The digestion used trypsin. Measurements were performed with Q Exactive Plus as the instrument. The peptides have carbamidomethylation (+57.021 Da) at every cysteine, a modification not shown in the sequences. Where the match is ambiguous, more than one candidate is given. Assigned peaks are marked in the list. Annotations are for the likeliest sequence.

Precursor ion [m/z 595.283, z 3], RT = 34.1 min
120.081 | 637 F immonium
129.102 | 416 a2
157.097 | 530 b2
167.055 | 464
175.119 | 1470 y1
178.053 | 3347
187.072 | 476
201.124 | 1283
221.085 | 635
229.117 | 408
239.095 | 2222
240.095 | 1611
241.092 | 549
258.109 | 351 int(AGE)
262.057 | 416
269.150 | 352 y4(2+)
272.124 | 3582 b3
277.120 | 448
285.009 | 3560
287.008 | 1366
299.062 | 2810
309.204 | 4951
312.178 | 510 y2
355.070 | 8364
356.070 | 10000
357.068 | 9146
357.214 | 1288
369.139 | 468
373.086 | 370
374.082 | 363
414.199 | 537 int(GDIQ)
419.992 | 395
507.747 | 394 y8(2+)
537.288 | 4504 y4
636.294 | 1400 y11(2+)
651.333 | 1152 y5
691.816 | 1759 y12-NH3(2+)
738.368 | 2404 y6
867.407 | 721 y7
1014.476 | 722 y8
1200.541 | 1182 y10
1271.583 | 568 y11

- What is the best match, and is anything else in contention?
  VGDIQAGEFESNPQHR (near certain, 99%)